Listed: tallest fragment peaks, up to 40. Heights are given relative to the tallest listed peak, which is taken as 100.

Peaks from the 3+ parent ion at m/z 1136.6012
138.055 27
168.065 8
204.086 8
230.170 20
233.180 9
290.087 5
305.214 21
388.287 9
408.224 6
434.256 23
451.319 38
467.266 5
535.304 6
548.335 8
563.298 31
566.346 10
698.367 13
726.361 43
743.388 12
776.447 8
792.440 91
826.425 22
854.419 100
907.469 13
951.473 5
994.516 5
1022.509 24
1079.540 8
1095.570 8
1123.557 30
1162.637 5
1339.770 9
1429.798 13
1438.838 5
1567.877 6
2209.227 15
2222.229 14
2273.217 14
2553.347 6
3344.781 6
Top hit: [+304.2071]-EEYQPATPGLGM[+15.9949]FVEVK[+304.2071]DPEDK[+304.2071] - 99%
Mods: a TMTpro tag on the N-terminus, oxidation on M12, a TMTpro tag on K17 and a TMTpro tag on K22
Precursor mass error: +0.9 ppm
Explained intensity: 72%
Bond coverage: 14 of 21
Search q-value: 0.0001
Taxon: Mus musculus
Peak labels: intact tag = 305.214 | b1 = 434.256 | y1 = 451.319 | a2 = 535.304 | y2-H2O = 548.335 | b2 = 563.298 | y2 = 566.346 | a3 = 698.367 | b3 = 726.361 | internal EVK[+304.2071]D = 776.447 | y4 = 792.440 | a4 = 826.425 | b4 = 854.419 | y5 = 907.469 | b5 = 951.473 | a6 = 994.516 | b6 = 1022.509 | b7 = 1123.557 | y6 = 1339.770 | y7 = 1438.838 | y8 = 1567.877

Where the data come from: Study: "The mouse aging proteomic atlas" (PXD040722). Sample from Mus musculus. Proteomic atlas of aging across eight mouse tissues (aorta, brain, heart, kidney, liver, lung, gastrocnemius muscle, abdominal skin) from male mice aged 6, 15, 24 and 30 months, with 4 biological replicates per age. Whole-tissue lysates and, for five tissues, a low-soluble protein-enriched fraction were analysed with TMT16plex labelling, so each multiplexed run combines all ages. Digestion: trypsin. Data were collected on Orbitrap Fusion Lumos.